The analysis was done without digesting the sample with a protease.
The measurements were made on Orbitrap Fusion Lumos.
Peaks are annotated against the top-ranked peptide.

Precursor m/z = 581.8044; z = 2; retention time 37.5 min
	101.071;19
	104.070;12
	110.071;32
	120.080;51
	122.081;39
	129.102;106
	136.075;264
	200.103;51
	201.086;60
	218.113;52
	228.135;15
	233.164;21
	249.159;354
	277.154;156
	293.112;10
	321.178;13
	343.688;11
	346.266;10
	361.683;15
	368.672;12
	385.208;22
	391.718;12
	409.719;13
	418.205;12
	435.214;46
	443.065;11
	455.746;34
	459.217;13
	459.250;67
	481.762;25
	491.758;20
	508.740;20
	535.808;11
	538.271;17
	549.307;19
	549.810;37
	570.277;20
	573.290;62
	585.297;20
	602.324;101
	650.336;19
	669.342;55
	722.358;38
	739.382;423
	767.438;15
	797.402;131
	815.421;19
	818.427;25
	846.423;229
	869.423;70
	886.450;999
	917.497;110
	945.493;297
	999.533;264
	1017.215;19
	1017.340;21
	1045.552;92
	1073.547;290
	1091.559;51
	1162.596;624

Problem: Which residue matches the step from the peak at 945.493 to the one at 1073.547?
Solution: The residue mass of glutamine (Q) is 128.059, which matches the gap of 128.054.

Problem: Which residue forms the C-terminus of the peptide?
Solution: Alanine (A)

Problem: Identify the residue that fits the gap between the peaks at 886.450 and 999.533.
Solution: The difference is 113.083, which corresponds to leucine or isoleucine (L/I), residue mass 113.084.

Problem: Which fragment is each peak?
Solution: 218.113 (y2 +QA), 602.324 (y5 +REV), 739.382 (y6 +H), 886.450 (y7 +F), 999.533 (y8 +L), 277.154 (b2 +YL), 846.423 (b6), 945.493 (b7 +V), 1073.547 (b8 +Q), 200.103 (y2-18), 201.086 (y2-17), 585.297 (y5-17), 722.358 (y6-17), 361.683 (y6-17(2+)), 869.423 (y7-17), 435.214 (y7-17(2+)), 491.758 (y8-17(2+)), 249.159 (a2), 818.427 (a6), 917.497 (a7), 1045.552 (a8), 573.290 (prec-17(2+)), 1162.596 (prec), 228.135 (internal VQ), 570.277 (internal FHRE), 101.071 (immonium Q), 110.071 (immonium H), 120.080 (immonium F), 136.075 (immonium Y)

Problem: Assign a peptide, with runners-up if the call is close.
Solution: YLFHREVQA - confident

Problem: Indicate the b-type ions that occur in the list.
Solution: b2, b6, b7 and b8.

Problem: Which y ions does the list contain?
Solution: y2, y5, y6, y7 and y8.

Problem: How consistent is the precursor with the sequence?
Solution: Taking 581.8038 as the calculated m/z, the error equals +1.0 ppm.

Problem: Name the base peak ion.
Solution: The peak at m/z 886.450 belongs to y7, i.e. the last 7 residues (FHREVQA), charge 1+.